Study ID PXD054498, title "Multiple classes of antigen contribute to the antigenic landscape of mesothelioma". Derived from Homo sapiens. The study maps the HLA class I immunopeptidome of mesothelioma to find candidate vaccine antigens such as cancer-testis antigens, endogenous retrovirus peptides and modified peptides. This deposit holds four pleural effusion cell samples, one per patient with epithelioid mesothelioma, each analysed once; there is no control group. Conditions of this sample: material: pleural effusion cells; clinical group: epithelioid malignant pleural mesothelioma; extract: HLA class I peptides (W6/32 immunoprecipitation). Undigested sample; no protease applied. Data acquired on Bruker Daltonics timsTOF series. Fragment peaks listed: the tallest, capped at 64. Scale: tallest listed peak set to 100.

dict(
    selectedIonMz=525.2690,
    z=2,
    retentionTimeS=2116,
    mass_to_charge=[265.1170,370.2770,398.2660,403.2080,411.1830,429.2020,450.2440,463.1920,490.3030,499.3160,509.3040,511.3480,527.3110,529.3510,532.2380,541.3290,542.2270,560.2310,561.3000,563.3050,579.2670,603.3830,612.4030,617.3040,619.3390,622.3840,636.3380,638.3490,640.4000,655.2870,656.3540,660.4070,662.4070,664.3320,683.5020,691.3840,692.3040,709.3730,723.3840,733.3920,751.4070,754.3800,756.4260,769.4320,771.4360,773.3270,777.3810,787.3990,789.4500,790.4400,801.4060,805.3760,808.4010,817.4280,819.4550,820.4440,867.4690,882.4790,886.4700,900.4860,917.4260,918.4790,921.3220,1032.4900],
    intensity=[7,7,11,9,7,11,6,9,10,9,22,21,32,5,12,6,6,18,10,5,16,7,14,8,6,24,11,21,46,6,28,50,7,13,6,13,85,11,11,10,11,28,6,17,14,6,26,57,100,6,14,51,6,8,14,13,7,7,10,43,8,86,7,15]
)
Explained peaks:
ion	m/z
internal EEGL	429.2020
y4	490.3030
a5	532.2380
b5-H2O	542.2270
b5	560.2310
y5	603.3830
y6	660.4070
y7-H2O	771.4360
b7	787.3990
y7	789.4500
y7 isotope	790.4400
b8-H2O	882.4790
b8	900.4860
y8	918.4790
Suggested sequence: MEEGLKVLM
Conf.: 99%
Also possible: none close
Calculated monoisotopic mass: 1048.5297 Da | Precursor error: -5.9 ppm | Protein: Pre-rRNA-processing protein TSR1 homolog (TSR1, Q2NL82) | Location: 337-345 | Protein's organism: Homo sapiens